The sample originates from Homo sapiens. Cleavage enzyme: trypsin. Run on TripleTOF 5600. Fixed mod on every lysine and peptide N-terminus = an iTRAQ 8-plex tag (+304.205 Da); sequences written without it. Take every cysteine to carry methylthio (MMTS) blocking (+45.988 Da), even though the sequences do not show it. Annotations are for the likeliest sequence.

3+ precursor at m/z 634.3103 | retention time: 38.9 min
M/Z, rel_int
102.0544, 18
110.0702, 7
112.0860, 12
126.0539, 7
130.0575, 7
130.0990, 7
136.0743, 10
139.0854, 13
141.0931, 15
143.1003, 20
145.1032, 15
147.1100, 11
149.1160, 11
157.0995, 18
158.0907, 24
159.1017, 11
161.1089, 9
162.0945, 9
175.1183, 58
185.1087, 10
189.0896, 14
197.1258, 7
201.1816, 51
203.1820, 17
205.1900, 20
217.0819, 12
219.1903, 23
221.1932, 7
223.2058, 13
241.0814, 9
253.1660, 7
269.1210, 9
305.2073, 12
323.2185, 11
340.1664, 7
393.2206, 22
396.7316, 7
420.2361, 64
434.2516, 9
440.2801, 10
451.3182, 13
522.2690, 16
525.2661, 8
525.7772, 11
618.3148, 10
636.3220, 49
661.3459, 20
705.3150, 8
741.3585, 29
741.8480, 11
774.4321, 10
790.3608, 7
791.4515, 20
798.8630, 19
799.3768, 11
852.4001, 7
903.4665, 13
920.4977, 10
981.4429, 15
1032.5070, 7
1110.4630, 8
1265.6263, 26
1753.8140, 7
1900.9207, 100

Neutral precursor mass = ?
1899.909 Da; that is (m/z − 1.00728) times 3.

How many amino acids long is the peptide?
Residues: 13.

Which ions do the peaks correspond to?
immonium E at 102.0544, immonium R-NH3 at 112.0860, y1-NH3 at 158.0907, y1 at 175.1183, internal TD at 217.0819, y3 at 393.2206, b1 at 420.2361, y4 at 522.2690, y8 2+ at 525.2661, b3-H2O at 618.3148, b3 at 636.3220, y5-NH3 at 661.3459, y12 2+ at 741.3585, y6-NH3 at 774.4321, b11 2+ at 790.3608, y6 at 791.4515, b5 at 852.4001, y7-NH3 at 903.4665, y7 at 920.4977, b6 at 981.4429, y8-NH3 at 1032.5070, b7 at 1110.4630, y10 at 1265.6263, precursor at 1900.9207

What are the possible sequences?
DTDSEEEIREAFR
ID confidence: near certain
Other candidates: none

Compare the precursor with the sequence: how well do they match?
The m/z should be 634.3112 in theory, so the error is -1.4 ppm.

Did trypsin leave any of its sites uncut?
1, C-terminal to R9.

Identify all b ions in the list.
b1, b3, b5, b6, b7 and b11.

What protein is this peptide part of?
Calmodulin-1 (CALM1, P0DP23), residues 79 to 91.